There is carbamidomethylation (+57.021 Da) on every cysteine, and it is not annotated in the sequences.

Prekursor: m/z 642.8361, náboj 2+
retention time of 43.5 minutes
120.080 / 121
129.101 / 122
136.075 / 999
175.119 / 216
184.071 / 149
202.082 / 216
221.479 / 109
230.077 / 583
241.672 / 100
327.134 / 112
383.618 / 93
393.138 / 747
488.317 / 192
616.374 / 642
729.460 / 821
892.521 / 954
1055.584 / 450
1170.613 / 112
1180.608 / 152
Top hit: NDYYIQTVLR
Confidence in the match: 90%
Close rivals: n/a
Modifications: none; Chemical formula: C58H89N15O18; Share of listed intensity explained: 88%; Cleavages seen: 7 of 9; Source protein: Nuclear cap-binding protein subunit 1 (ncbp-1, O01763); Observed mass: 1283.658 Da
Ions assigned:
136.075: imm. Y
175.119: y1
202.082: a2
230.077: b2
327.134: internal YY
393.138: b3
488.317: y4
616.374: y5
729.460: y6
892.521: y7
1055.584: y8
1170.613: y9

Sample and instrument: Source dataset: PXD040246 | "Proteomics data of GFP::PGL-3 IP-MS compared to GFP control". Sample source (organism): Caenorhabditis elegans. Sample conditions: material: embryos; treatment: heat stress (26 °C); extract: GFP-Trap immunoprecipitation. The enzyme used for digestion was trypsin. Acquired on Orbitrap Exploris 480 with HCD.